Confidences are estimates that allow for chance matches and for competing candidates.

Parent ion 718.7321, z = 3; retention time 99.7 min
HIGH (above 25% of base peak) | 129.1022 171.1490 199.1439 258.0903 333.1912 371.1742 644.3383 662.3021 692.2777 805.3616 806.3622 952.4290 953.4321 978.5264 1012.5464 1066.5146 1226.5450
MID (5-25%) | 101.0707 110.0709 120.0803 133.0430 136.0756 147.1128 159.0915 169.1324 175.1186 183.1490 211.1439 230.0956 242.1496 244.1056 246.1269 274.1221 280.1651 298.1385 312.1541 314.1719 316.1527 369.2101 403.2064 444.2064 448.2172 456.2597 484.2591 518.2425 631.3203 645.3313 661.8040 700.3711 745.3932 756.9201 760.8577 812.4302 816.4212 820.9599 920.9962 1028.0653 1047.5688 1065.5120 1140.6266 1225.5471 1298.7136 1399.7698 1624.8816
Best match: VVDSLQLTGTKPVATPVDWK 99%
Molecular formula: C98H160N24O30 | Intensity explained: 42% | Backbone bonds with an ion: 15 of 19 | From protein: Peroxiredoxin-6 (Prdx6, O08709) | Position in protein: 163-182 | Protein's organism: Mus musculus
Marked peaks: 101.0707 immonium Q, 129.1022 y1-H2O+, 147.1128 y1+, 159.0915 immonium W, 171.1490 a2+, 199.1439 b2+, 298.1385 int DSL-H2O, 312.1541 int PVD, 314.1719 b3+, 316.1527 int DSL, 333.1912 y2+, 369.2101 int PVAT, 444.2064 int DSLQ, 448.2172 y3+, 644.3383 y5+, 700.3711 y13++, 745.3932 y6+, 756.9201 y14++, 812.4302 y15-NH3++, 816.4212 y7+, 820.9599 y15++, 920.9962 y17++, 978.5264 y18++, 1012.5464 y9+, 1028.0653 y19++, 1140.6266 y10+, 1298.7136 y12+, 1399.7698 y13+
Probably co-isolated: LPC(+57.02)IFIC(+57.02)ENNR, 2+, precursor 718.35. Ions: 175.1186 y1+, 211.1439 b2+, 371.1742 b3+, 403.2064 y3+, 484.2591 b4+, 692.2777 y5+, 805.3616 y6+, 952.4290 y7+, 1065.5120 y8+, 1225.5471 y9+

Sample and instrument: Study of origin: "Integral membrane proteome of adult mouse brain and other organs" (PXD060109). The sample comes from Mus musculus. The sample: genotype: wild type; material: forebrain; extract: integral membrane fraction (carbonate-extracted); time: adult. Proteins were digested with trypsin.